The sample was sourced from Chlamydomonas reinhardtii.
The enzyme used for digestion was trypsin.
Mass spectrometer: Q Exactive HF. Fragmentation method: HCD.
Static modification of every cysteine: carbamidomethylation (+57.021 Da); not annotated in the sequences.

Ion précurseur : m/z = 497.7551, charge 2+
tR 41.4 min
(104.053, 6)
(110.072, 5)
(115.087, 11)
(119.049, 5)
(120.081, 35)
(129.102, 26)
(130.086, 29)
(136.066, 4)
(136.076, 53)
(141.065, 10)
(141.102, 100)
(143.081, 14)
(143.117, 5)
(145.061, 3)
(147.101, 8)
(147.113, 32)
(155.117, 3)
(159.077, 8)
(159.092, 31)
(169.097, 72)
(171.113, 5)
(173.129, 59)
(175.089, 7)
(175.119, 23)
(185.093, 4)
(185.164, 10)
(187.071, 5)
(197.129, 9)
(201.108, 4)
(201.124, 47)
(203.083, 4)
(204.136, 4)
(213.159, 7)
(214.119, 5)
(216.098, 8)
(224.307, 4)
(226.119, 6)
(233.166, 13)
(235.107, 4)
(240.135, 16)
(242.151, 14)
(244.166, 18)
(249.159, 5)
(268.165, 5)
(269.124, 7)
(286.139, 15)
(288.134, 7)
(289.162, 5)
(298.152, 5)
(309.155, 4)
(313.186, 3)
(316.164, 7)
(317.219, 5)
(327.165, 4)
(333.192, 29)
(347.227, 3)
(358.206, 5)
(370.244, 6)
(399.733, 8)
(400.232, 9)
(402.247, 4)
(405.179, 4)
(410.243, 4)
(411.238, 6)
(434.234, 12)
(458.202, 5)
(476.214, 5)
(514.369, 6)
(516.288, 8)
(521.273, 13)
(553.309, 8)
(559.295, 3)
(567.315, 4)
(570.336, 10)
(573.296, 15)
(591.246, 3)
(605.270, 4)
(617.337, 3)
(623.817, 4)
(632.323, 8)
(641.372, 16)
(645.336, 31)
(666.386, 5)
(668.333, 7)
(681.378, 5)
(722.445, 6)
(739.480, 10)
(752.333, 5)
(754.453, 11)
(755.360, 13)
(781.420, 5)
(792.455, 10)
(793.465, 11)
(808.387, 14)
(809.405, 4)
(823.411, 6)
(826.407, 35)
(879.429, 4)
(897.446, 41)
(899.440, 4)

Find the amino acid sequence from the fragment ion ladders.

The neutral mass is 993.496 Da for the 2+ precursor at m/z 497.7551.

Beginning at water plus a proton (19.018), read the y ions from the C-terminus:
y1 147.113: +128.095 = K
y2 333.192: +186.079 = W
y3 434.234: +101.042 = T
y4 521.273: +87.039 = S
y5 668.333: +147.060 = F
y6 755.360: +87.027 = S
y7 826.407: +71.047 = A
y8 897.446: +71.039 = A
Taking the last y ion from MH+ leaves 97.06 = P

b series, N-terminal residue first, counted from a proton (1.007):
b2 169.097: +168.090 = a mass that would fit A + P
b3 240.135: +71.038 = A
b4 327.165: +87.030 = S

The spectrum matches PAASFSTWK, whose calculated mass is 993.492 Da.

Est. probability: 0.99
What each peak is: 115.087 = int(AA-CO), 120.081 = imm(F), 129.102 = y1-H2O, 130.086 = y1-NH3, 141.065 = int(AS-H2O), 141.102 = a2, 143.081 = int(AA), 147.113 = y1, 159.077 = int(AS), 159.092 = imm(W), 169.097 = b2, 235.107 = int(SF), 240.135 = b3, 288.134 = int(TW), 309.155 = b4-H2O, 316.164 = y2-NH3, 327.165 = b4, 333.192 = y2, 434.234 = y3, 521.273 = y4, 668.333 = y5, 755.360 = y6, 808.387 = y7-H2O, 826.407 = y7, 879.429 = y8-H2O, 897.446 = y8